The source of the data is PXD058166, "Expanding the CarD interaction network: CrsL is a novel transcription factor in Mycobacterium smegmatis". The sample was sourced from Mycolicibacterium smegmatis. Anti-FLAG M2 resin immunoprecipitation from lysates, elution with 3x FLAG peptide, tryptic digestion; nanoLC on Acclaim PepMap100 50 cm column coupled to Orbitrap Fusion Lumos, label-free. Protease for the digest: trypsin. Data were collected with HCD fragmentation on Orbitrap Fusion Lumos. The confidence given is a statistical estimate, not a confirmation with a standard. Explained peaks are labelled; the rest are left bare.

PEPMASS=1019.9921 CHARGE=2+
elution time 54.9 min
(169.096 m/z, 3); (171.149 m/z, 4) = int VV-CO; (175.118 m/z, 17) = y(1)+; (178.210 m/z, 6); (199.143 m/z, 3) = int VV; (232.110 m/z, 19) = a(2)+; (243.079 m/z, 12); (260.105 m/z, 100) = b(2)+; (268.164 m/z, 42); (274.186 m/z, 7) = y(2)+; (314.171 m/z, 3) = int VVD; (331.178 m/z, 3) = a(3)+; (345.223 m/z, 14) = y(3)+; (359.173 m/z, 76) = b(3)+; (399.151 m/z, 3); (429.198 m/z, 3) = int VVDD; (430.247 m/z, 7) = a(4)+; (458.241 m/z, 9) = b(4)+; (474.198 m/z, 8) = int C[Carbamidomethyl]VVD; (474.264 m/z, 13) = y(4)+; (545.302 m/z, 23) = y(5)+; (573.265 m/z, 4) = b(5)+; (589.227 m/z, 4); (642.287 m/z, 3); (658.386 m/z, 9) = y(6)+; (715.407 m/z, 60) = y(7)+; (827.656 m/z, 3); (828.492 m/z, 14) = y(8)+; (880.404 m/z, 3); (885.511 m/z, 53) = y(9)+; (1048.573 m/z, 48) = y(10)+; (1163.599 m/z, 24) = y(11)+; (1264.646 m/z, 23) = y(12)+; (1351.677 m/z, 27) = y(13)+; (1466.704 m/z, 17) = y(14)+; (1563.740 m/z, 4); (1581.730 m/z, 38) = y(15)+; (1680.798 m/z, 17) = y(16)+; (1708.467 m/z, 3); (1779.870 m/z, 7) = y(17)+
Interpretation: VC[Carbamidomethyl]VVDDSTDYGLGLAEAVR
ID confidence: 99%
Modifications: carbamidomethylation on C2; Elemental formula: C86H139N23O32S; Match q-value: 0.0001